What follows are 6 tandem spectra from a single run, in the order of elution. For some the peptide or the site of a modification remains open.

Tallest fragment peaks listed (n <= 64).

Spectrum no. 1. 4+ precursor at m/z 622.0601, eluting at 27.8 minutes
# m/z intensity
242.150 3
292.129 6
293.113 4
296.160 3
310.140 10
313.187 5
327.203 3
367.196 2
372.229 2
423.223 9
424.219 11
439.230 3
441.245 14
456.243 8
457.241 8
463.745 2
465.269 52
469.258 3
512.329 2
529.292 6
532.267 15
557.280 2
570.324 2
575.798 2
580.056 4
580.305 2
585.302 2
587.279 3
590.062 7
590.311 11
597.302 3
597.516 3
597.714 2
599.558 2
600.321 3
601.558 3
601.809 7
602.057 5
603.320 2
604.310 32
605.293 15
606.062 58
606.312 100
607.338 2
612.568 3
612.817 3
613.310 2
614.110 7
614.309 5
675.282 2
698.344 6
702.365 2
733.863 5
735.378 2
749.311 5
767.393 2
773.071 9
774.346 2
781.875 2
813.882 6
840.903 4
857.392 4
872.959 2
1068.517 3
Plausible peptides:
1. RINKM(ox)LSC(cam)AGADRLQTGM(ox)RGAF (confidence 60%)
Observed mass: 2484.211 Da
Annotation: p-64^4+ 13C 606.312, p-64^4+ 606.062, y13^2+ 698.344, y15^2+ 813.882, y14^2+ 733.863, y16^2+ 857.392, b4 512.329, y15-64^2+ 781.875

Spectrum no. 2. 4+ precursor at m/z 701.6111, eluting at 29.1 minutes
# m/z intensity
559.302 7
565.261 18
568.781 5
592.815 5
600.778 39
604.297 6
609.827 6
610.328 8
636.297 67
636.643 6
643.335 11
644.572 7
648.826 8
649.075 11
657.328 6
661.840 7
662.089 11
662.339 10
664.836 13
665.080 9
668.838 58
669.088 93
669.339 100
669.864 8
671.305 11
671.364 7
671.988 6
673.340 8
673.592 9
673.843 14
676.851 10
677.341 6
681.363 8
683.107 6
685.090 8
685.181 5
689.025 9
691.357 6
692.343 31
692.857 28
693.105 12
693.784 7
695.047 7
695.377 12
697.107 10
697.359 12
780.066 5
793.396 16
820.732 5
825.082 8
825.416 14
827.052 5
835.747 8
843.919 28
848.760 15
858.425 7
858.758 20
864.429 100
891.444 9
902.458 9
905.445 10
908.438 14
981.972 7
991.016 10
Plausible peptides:
1. VISARKGEFETGFERGGQTREHAQL (confidence 90%)
Matched intensity: 25% | Observed mass: 2802.415 Da
Annotation: y23^3+ 864.429, y15^2+ 843.919, y14^2+ 793.396, b23^3+ 848.760, b22^3+ 13C 825.416, y16^2+ 908.438, p-17^4+ 697.359, p-18^4+ 697.107, b24^3+ 891.444, b17-18^2+ 902.458, b11^2+ 13C 610.328, b22^3+ 825.082, b10^2+ 559.302, y17^2+ 981.972, b11^2+ 609.827

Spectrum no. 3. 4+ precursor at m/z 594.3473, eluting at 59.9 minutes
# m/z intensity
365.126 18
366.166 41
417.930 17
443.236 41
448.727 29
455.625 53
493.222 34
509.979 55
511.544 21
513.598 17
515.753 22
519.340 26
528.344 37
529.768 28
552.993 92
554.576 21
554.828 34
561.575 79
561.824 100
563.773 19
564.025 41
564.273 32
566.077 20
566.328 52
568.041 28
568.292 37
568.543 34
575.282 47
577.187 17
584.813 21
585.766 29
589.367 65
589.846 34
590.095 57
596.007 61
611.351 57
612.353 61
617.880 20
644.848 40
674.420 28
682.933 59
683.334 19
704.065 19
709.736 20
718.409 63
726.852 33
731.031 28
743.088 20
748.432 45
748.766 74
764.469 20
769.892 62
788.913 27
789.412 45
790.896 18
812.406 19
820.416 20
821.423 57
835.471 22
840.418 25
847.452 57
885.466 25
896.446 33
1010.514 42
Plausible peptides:
1. ARRGGVKRISGLIYEETRTVL (confidence 90%)
Matched intensity: 35% | Observed mass: 2373.360 Da
Annotation: b15^3+ 552.993, b20^3+ 13C 748.766, y5 589.367, y6 718.409, b16^3+ 596.007, b13^2+ 682.933, p-17^4+ 590.095, y7 847.452, b14^3+ 509.979, b13^3+ 455.625, b20^3+ 748.432, y8 1010.514, p-18^4+ 589.846, b13-17^2+ 674.420, b14^2+ 764.469, b12-17^2+ 617.880, b12^3+ 417.930

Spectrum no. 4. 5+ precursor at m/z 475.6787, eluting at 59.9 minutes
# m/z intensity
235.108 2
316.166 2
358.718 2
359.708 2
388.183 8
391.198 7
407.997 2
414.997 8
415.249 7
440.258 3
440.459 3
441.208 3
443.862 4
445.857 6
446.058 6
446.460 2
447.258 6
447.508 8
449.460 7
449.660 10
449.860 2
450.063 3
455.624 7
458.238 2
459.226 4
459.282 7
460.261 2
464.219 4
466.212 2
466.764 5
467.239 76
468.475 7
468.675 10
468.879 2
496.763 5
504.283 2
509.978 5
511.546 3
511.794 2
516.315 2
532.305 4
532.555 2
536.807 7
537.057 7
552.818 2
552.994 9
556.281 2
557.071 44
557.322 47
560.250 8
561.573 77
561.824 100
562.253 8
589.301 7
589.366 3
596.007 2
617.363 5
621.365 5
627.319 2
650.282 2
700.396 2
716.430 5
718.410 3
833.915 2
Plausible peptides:
1. ARRGGVKRISGLIYEETRTVL (confidence 60%)
Observed mass: 2373.357 Da
Annotation: b15^3+ 552.994, b13^3+ 455.624, b14^3+ 509.978, y5 589.366, y6 718.410, y6-18 700.396, b16^3+ 596.007, y6^2+ 359.708

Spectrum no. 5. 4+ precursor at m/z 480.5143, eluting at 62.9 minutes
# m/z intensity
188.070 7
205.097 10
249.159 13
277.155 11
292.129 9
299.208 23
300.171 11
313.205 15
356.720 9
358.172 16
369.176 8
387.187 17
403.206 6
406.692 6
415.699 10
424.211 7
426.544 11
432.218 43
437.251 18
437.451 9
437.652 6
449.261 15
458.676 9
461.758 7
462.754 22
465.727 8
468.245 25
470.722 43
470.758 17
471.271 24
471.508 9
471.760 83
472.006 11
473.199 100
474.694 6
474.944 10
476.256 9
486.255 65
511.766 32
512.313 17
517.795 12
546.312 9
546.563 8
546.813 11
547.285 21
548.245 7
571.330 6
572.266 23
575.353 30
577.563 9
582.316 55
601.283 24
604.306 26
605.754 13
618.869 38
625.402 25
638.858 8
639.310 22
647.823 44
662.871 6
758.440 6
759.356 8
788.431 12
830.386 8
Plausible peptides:
1. LRELISNASDALDKARF (confidence 90%)
Matched intensity: 24% | Observed mass: 1918.028 Da
Annotation: y12^2+ 647.823, y12^3+ 432.218, y9^2+ 511.766, y11^2+ 604.306, b5 625.402, y12-17^2+ 639.310, y10^2+ 547.285, int SDAL 387.187, b5^2+ 313.205, b8^2+ 449.261, b6^2+ 356.720, p-17^4+ 476.256, y11^3+ 403.206

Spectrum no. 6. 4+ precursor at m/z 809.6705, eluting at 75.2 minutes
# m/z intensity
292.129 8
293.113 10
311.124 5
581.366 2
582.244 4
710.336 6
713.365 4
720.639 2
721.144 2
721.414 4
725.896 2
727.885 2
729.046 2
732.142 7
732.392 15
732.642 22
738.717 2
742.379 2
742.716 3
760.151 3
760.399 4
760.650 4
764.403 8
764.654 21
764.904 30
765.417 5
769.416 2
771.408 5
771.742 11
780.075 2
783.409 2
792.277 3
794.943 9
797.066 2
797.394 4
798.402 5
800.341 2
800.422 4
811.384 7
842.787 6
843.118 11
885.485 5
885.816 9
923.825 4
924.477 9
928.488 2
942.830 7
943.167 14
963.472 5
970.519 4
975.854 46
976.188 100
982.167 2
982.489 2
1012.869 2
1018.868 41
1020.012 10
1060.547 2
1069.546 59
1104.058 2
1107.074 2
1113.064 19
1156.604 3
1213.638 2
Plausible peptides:
1. VAKGIRSGVLNDLGSGSNVDLC(cam)VITKDGVEY (confidence 90%)
Matched intensity: 51% | Observed mass: 3234.653 Da
Annotation: b29^3+ 13C 976.188, b29^3+ 975.854, b30^3+ 1018.868, b28^3+ 13C 943.167, b25^3+ 13C 843.118, b23^3+ 13C 771.742, y2-18 293.113, y8 924.477, b26^3+ 13C 885.816, y7 811.384, b28^3+ 942.830, b25^3+ 842.787, y6 710.336, y2 311.124, b26^3+ 885.485, b23^3+ 771.408, b20^2+ 970.519, b27^3+ 923.825, y5 582.244, b23^2+ 1156.604, b15-17^2+ 725.896, b22^2+ 1107.074

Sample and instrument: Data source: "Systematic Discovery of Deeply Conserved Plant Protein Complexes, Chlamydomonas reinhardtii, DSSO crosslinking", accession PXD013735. The biological source of the sample is Chlamydomonas reinhardtii. Co-fractionation and crosslinking mass spectrometry to discover conserved protein complexes in Chlamydomonas reinhardtii. A native cell extract was separated by size exclusion chromatography. Each fraction was crosslinked with DSSO and digested with trypsin or chymotrypsin, and each digest was run twice. Sample details: run type: fraction series; strain: UTEX 90; material: whole-cell native extract; treatment: DSSO crosslinking (0.5 mM, 1 hour); extract: size exclusion chromatography fraction of native extract; fraction: SEC fraction 16. Protease used: chymotrypsin. Spectra from Orbitrap Fusion Lumos, fragmentation method CID.